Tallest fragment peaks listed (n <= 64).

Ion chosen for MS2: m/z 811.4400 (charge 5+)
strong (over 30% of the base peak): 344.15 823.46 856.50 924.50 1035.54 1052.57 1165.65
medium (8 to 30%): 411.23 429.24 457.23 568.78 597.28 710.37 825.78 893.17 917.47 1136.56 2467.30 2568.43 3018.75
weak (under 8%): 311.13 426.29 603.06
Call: [Acetyl]-EIKDIFYKAIQKRRQSQEKIDDILQTLLDATYK
How sure: 55%
Assignments: IDD internal = 344.15, y10 = 1165.65, y8 = 924.50, y9 = 1052.57, y9-NH3 = 1035.54, y7 = 823.46, IDDI internal = 457.23, y6 = 710.37, y3 = 411.23, y5 = 597.28

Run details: This one is from Homo sapiens. Conditions of this sample: material: colon mucosa biopsy (sigmoid); clinical group: ulcerative colitis (non-inflamed tissue); method: nanoLC C18, Q Exactive Plus, positive DDA, label-free. Digestion was done with trypsin. Fragmentation method: HCD.